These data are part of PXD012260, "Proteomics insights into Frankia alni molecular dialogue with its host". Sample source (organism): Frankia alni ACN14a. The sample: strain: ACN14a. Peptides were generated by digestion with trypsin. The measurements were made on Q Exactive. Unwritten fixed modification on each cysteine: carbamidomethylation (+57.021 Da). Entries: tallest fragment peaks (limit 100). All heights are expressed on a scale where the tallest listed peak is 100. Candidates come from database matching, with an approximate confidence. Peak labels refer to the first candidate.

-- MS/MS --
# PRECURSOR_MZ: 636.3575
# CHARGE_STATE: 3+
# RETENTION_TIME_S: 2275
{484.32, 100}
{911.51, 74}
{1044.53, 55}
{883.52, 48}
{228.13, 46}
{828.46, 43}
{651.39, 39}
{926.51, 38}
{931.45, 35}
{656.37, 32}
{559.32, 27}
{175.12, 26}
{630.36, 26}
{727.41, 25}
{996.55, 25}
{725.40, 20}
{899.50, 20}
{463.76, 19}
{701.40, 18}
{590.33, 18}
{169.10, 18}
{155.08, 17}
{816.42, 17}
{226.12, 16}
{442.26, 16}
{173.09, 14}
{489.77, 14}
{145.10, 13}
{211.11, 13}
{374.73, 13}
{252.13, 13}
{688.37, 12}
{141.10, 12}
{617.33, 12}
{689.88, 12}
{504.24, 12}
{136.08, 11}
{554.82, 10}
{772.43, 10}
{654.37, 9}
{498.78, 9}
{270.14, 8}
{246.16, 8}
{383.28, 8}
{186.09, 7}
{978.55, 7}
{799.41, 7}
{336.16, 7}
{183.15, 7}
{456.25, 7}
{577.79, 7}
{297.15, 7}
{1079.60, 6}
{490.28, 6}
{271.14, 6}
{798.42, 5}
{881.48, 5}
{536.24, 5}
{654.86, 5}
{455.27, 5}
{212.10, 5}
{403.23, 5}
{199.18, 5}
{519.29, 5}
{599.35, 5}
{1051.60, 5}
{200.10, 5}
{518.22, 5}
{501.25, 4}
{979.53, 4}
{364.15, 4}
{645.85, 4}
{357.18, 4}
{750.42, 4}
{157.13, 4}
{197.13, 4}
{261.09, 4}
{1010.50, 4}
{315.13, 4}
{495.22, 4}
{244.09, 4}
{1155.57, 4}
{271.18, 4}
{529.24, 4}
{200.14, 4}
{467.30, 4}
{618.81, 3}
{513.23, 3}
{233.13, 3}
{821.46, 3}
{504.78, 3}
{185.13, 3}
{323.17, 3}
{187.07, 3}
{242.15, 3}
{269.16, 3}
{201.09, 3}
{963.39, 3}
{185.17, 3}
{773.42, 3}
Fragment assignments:
ion	m/z
y1	175.12
y4	484.32
y5	599.35
y6	656.37
y7	727.41
y8	828.46
y9	899.50
y10	996.55
y10^2+	498.78
b3	383.28
b7	651.39
b8^2+	374.73
b9	911.51
b9^2+	456.25
b11	1079.60
b14^2+	654.86
y2-17	271.18
y4-17	467.30
y9-18	881.48
y10-18^2+	489.77
b14-18^2+	645.85
a2	199.18
a9	883.52
a11	1051.60
int. PA-28	141.10
int. AT-28	145.10
int. PG	155.08
int. PA	169.10
int. AT	173.09
int. PV	197.13
int. PGG	212.10
int. AGD	244.09
int. PAT-18	252.13
int. PAT	270.14
int. PATAGD	513.23
int. PGGGPY	529.24
imm. Y	136.08
Top candidate: LIRPGGGPYPATAGDPVLR (99%)
Modifications: none | Precursor mass error: +4.3 ppm | Intensity explained: 51% | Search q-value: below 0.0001 | Observed mass: 1906.051 Da | Residues whose order the peaks leave open: L1-R3, P4-G7, P16-L18